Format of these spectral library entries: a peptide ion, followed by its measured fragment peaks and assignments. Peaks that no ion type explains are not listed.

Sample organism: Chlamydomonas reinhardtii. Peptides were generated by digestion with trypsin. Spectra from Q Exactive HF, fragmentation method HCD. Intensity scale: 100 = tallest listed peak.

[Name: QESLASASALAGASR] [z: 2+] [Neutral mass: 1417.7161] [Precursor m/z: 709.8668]
101.071; 22 <a1>
131.081; 6 <AS-CO internal>
159.076; 15 <AS internal>
173.128; 9 <SL-CO internal>
175.119; 15 <y1>
201.124; 8 <SL internal>
216.098; 7 <GAS internal>
230.114; 29 <a2>
240.097; 28 <b2-H2O>
241.082; 14 <b2-NH3>
258.109; 38 <b2>
262.152; 7 <y2>
327.131; 24 <b3-H2O>
328.110; 16 <b3-NH3>
345.140; 22 <b3>
390.208; 19 <y4>
440.211; 14 <b4-H2O>
441.197; 22 <b4-NH3>
461.248; 21 <y5>
511.248; 9 <b5-H2O>
512.238; 10 <b5-NH3>
574.330; 21 <y6>
645.372; 14 <y7>
700.868; 58 <parent-H2O++>
732.400; 50 <y8>
803.439; 38 <y9>
890.469; 100 <y10>
943.487; 8 <y11-H2O>
961.508; 78 <y11>
1074.586; 21 <y12>
1161.620; 55 <y13>
1290.659; 9 <y14>
ID confidence: very strong, 99%

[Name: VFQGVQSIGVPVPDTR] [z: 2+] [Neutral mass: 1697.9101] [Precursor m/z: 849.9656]
101.071; 25 <Q immonium>
120.081; 26 <F immonium>
129.102; 13 <GV-CO internal>
157.097; 5 <GV internal>
175.119; 23 <y1>
186.087; 12 <QG internal>
219.149; 20 <a2>
247.144; 12 <b2>
276.135; 19 <FQ internal>
276.166; 100 <y2>
285.156; 20 <QGV internal>
333.154; 8 <FQG internal>
367.233; 5 <IGVP internal>
375.204; 10 <b3>
404.231; 8 <a4>
413.212; 6 <QGVQ internal>
432.224; 21 <b4>
471.219; 9 <y4-NH3>
488.246; 34 <y4>
531.291; 8 <b5>
684.368; 75 <y6>
783.439; 8 <y7>
840.458; 52 <y8>
953.544; 12 <y9>
1040.576; 25 <y10>
1151.610; 10 <y11-NH3>
1168.634; 28 <y11>
1267.688; 5 <y12>
1324.728; 16 <y13>
ID confidence: very strong, 99%

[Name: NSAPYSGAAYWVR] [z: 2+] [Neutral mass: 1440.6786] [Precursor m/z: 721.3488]
136.076; 39 <Y immonium>
141.102; 6 <AP-CO internal>
169.097; 5 <AP internal>
174.087; 8 <a2>
175.119; 15 <y1>
184.072; 16 <b2-H2O>
185.056; 12 <b2-NH3>
202.082; 74 <b2>
233.128; 44 <PY-CO internal>
255.109; 19 <b3-H2O>
256.092; 17 <b3-NH3>
261.124; 16 <PY internal>
273.119; 32 <b3>
274.188; 4 <y2>
330.146; 3 <PYS-H2O internal>
348.155; 9 <PYS internal>
460.268; 6 <y3>
476.216; 3 <PYSGA internal>
547.255; 3 <PYSGAA internal>
585.290; 11 <y10++>
623.328; 6 <y4>
694.369; 10 <y5>
765.404; 5 <y6>
822.425; 26 <y7>
909.458; 52 <y8>
1072.520; 27 <y9>
1152.546; 3 <y10-NH3>
1169.574; 100 <y10>
1240.616; 7 <y11>
ID confidence: very strong, 99%

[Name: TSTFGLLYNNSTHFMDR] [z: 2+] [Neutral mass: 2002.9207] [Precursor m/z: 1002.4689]
110.072; 32 <H immonium>
120.081; 46 <F immonium>
136.076; 28 <Y immonium>
171.077; 26 <b2-H2O>
171.113; 21 <GL internal>
175.119; 100 <y1>
189.087; 15 <b2>
221.128; 20 <TF-CO internal>
249.123; 21 <TF internal>
272.124; 70 <b3-H2O>
284.197; 16 <GLL internal>
288.133; 15 <TFG-H2O internal>
290.142; 23 <y2>
306.145; 42 <TFG internal>
318.182; 29 <FGL internal>
419.232; 27 <TFGL internal>
421.185; 38 <y3>
476.217; 30 <b5-H2O>
568.249; 33 <y4>
589.299; 25 <b6-H2O>
607.306; 19 <b6>
699.312; 14 <y11++>
705.317; 47 <y5>
806.361; 20 <y6>
893.394; 30 <y7>
1007.438; 37 <y8>
1104.458; 15 <y9-NH3>
1121.490; 80 <y9>
1284.546; 95 <y10>
1397.635; 59 <y11>
1398.628; 97 <y11 isotope>
ID confidence: very strong, 99%